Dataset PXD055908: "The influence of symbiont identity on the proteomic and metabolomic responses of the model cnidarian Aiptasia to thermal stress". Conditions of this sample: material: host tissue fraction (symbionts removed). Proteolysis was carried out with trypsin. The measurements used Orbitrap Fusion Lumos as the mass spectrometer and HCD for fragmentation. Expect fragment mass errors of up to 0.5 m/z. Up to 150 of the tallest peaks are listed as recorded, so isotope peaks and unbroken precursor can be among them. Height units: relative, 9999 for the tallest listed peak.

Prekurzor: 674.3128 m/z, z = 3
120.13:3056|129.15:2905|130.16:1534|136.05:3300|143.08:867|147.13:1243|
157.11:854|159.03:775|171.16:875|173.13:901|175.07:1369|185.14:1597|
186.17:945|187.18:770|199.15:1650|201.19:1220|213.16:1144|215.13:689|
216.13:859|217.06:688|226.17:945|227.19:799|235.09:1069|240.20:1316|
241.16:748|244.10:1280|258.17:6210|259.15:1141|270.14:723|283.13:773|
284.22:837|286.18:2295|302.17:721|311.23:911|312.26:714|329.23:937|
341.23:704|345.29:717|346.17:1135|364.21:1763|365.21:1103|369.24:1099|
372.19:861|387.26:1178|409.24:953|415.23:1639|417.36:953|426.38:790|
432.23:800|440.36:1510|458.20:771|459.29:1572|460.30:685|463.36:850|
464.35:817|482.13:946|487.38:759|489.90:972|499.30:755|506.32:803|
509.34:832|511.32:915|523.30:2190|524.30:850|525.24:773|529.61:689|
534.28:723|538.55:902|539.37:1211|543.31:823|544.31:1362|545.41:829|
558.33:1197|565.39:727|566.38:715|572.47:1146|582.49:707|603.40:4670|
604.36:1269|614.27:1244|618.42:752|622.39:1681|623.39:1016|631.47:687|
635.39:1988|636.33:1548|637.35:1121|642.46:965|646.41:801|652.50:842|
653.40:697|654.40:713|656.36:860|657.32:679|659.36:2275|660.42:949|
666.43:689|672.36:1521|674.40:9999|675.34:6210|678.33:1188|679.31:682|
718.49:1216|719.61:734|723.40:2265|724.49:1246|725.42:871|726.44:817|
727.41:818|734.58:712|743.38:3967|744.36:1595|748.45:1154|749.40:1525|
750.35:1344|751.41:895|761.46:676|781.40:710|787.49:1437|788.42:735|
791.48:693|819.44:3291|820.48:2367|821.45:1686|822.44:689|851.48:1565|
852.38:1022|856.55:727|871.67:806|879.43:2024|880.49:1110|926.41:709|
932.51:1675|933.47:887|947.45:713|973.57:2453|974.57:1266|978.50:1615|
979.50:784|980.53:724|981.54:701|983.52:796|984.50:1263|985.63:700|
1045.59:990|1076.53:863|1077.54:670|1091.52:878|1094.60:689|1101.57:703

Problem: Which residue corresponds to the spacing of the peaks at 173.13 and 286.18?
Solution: The distance between the peaks is 113.05, which fits the residue mass of leucine or isoleucine (L/I), 113.08.

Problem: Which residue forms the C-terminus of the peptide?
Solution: Arginine (R).

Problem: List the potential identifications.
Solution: (+57.02)-DLEEQALANEQTVNSM(+15.99)R
Match confidence: high, 85%

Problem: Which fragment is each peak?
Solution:
y1-H2O: 157.11
b1: 173.13
y1: 175.07
a2: 258.17
b2: 286.18
a3: 387.26
y3: 409.24
b3: 415.23
y4: 523.30
y4 M+1: 524.30
b4: 544.31
y5: 622.39
y6: 723.40
y6 M+1: 724.49
b6: 743.38
b6 M+1: 744.36
y7: 851.48
y7 M+1: 852.38
b7: 856.55
y9: 1094.60

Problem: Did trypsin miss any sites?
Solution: Missed sites: 0.

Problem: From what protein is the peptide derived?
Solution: Myosin heavy chain (A0A913XA98), residues 1163 to 1179; the same sequence is also encoded elsewhere (other genes: 1).